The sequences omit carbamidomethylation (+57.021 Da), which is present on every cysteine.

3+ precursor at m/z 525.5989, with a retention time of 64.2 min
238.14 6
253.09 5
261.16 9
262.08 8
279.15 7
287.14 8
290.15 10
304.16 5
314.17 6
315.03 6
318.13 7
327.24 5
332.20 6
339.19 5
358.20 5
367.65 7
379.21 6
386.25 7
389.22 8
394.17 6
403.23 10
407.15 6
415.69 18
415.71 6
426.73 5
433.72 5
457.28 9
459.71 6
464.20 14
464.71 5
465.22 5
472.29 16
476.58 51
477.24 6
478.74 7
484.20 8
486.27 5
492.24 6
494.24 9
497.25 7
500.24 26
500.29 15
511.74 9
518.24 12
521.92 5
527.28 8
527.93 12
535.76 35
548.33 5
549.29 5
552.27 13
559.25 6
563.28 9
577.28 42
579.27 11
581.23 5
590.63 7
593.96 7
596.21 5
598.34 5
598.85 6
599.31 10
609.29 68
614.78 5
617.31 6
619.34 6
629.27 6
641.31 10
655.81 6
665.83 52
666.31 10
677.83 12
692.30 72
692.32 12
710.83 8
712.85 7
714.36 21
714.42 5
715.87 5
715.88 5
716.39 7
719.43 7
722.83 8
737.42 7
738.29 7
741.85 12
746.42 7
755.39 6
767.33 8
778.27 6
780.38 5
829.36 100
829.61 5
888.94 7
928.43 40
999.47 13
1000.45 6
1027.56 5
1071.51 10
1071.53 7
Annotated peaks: 304.16 = y2 +ER, 464.20 = y3 +C, 577.28 = y4 +I, 692.30 = y5 +D, 829.36 = y6 +H, 928.43 = y7 +V, 464.71 = y7^2+, 999.47 = y8 +A, 500.24 = y8^2+, 535.76 = y9^2+ +A, 609.29 = y10^2+ +F, 665.83 = y11^2+ +L, 714.36 = y12^2+ +P, 476.58 = y12^3+, 746.42 = b7, 287.14 = y2-NH3, 261.16 = int(LF), 290.15 = int(FAA), 332.20 = int(LFA), 379.21 = int(AAVH), 389.22 = int(FAAV), 403.23 = int(LFAA), 500.29 = int(PLFAA)
Likeliest peptide: FPLFAAVHDICER
P(correct): 0.99
Chemical formula: C72H107N19O19S | Theoretical neutral mass: 1573.7711 Da | Mass error: +2.4 ppm | Matched intensity: 53% | Bonds covered: 11 of 12 | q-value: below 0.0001 | Measured neutral mass: 1573.775 Da

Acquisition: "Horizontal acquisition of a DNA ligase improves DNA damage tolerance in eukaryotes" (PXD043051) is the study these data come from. Sample organism: Adineta vaga. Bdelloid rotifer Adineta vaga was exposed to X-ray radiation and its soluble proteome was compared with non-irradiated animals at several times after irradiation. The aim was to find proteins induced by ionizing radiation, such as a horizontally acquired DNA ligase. Sample conditions: material: whole animal soluble protein extract. The protease here was trypsin. Measured on timsTOF Pro.